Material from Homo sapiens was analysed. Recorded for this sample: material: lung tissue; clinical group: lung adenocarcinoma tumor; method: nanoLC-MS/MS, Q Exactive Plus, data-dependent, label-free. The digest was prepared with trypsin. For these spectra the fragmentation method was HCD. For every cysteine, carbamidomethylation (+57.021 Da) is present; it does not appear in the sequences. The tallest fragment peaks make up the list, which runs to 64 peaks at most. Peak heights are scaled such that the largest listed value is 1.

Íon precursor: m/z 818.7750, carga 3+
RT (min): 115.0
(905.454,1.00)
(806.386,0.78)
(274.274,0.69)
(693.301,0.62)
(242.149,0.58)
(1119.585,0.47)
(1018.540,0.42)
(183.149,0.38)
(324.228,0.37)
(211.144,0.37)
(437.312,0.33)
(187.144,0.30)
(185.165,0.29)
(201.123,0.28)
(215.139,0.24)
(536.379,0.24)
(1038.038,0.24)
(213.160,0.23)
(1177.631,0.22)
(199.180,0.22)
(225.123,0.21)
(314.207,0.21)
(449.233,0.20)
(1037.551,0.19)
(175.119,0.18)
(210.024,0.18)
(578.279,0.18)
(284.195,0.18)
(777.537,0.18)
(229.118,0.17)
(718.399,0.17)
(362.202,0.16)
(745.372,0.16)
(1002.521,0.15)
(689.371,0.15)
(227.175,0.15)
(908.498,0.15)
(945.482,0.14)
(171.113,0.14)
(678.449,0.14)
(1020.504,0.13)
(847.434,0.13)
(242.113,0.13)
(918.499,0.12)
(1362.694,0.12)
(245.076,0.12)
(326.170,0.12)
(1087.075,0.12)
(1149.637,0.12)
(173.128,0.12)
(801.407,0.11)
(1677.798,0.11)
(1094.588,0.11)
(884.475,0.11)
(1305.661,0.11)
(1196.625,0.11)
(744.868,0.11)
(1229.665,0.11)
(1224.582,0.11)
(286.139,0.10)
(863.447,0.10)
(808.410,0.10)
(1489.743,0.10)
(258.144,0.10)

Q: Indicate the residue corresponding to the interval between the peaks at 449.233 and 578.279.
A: A residue mass of 129.043, that of glutamate (E), matches the observed gap of 129.046.

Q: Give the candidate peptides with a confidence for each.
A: IQPIILVADEGWTIVLN[+0.9840]ESSQK [confident, 99%]

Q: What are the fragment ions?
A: 905.45 y8 | 806.39 y7 | 693.30 y6 | 242.15 b2 | 1119.59 y10 | 1018.54 y9 | 324.23 internal-PII | 437.31 internal-PIIL | 536.38 internal-PIILV | 225.12 y4^2 | 314.21 internal-TIV | 449.23 y4 | 578.28 y5 | 284.20 internal-LVA | 362.20 y3 | 945.48 y17^2 | 678.45 b6 | 1362.69 y12 | 1149.64 b11 | 1677.80 y15 | 1305.66 y11 | 286.14 internal-VAD | 258.14 y2-NH3

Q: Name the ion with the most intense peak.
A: m/z 905.454 corresponds to y8, i.e. the last 8 residues (VLNESSQK), charge 1+.

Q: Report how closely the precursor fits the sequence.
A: The computed m/z is 818.7757; the error is therefore -0.9 ppm.

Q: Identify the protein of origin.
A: Bis(5'-adenosyl)-triphosphatase ENPP4 (ENPP4, Q9Y6X5), residues 311 to 332.